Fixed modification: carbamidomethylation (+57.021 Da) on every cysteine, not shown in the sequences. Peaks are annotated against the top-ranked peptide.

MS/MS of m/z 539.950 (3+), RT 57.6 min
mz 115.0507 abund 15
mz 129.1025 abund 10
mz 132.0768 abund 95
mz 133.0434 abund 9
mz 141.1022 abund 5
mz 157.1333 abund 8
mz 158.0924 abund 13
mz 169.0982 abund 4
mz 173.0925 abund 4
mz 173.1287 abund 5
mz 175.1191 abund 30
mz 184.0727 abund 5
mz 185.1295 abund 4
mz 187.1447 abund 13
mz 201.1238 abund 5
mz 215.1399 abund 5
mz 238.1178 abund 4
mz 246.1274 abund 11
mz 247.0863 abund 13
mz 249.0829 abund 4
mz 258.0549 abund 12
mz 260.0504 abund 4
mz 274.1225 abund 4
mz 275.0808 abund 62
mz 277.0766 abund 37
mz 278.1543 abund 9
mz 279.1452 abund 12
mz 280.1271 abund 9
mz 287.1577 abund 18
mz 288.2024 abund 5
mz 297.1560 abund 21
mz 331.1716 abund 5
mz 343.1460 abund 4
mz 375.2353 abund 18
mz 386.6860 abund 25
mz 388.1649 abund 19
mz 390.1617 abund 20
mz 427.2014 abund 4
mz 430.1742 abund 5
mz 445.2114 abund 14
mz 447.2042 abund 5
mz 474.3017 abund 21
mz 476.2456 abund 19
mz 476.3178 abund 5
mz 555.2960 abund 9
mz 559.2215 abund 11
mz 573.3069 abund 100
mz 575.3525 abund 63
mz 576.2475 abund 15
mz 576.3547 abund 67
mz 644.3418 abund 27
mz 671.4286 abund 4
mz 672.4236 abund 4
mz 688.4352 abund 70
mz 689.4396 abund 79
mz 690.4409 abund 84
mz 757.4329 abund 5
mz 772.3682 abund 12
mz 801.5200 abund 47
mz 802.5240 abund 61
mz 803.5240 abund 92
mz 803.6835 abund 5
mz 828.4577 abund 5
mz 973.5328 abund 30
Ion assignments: y5 573.3069, y6 644.3418, b6-H2O 2+ 386.6860, y5 2+ 287.1577, b4 576.2475, b6-H2O 772.3682, b4-NH3 559.2215, y1-H2O 129.1025, y2 278.1543, y5-H2O 555.2960, y7 757.4329, y8 828.4577, b3 447.2042, b3-NH3 430.1742
Ranking:
1. M(+15.99)QK(+43.01)EITALAPPTMK: 65%
2. (+43.01)-M(+15.99)QKEITALAPPTMK: 25%
Same sequence; the site is what is uncertain.

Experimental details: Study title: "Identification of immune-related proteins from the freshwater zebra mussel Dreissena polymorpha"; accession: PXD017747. Species of origin: Dreissena polymorpha. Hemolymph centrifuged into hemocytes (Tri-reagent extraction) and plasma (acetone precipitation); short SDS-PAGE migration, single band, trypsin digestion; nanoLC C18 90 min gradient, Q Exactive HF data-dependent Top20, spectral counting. Proteolysis: trypsin. Instrument | Q Exactive HF.